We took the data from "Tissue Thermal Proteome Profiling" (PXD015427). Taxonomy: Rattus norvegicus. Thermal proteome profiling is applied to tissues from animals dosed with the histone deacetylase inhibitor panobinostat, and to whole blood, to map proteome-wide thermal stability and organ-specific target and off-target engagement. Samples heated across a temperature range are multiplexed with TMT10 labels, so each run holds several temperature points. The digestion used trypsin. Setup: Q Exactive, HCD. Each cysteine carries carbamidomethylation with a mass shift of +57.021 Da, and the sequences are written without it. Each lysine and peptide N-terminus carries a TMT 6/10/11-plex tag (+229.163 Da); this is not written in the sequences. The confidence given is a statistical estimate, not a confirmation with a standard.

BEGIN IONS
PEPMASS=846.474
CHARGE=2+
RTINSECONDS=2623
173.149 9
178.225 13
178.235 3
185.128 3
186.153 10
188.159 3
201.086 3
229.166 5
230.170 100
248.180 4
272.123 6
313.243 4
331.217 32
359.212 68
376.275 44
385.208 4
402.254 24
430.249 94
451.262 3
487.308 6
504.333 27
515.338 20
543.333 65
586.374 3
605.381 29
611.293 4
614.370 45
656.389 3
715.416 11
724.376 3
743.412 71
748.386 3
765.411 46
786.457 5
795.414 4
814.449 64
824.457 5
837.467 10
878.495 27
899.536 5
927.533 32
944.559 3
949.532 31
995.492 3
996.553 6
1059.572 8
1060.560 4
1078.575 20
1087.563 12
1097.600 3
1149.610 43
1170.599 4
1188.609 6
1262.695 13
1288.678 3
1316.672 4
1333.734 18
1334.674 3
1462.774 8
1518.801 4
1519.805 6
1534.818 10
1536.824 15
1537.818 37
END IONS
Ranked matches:
- EAIAEALCTQK [99%]
Molecular formula: C67[13C]8H128N16[15N]2O23S
Explained intensity: 86%
Bonds covered: 10 of 10
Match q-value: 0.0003
Observed mass: 1690.933 Da
Peak identities:
230.17,cleaved tag
430.25,b2
743.41,b5
359.21,b1
543.33,b3
814.45,b6
765.41,y4
614.37,b4
376.28,y1
1149.61,y8
927.53,b7
331.22,a1
949.53,y6
605.38,y3
878.50,y5
504.33,y2
402.25,a2
515.34,a3
1078.58,y7
1333.73,y10
1262.70,y9
1087.56,b8
715.42,a5
837.47,precursor-H2O^2
1059.57,a8
272.12,int(AEA)
1188.61,b9
487.31,y2-NH3
786.46,a6
899.54,a7
1170.60,b9-H2O
385.21,int(AIAE)
1316.67,b10
1060.56,y7-H2O
201.09,int(AE)
586.37,a4
185.13,int(AI)
1288.68,a10
748.39,y4-NH3